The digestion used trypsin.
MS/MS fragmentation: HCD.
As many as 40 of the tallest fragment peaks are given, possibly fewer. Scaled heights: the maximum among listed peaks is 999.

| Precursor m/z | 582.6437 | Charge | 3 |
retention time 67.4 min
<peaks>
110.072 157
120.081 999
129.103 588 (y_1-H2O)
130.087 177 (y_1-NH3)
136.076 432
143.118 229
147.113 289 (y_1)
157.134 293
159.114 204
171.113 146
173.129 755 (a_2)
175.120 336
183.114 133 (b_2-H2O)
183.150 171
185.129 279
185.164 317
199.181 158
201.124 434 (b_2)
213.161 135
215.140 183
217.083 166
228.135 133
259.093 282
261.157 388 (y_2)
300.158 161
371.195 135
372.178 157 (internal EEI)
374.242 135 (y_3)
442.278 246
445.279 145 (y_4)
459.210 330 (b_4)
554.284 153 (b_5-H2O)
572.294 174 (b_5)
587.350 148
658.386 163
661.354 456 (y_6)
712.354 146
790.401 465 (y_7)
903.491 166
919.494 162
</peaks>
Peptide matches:
1. TVEEIISALESEALNK - very high
Calculated mass: 1744.9095 Da
Precursor error: -0.1 ppm
Explained intensity: 45%
Cleavages seen: 9 of 15
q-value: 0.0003
Observed mass: 1744.909 Da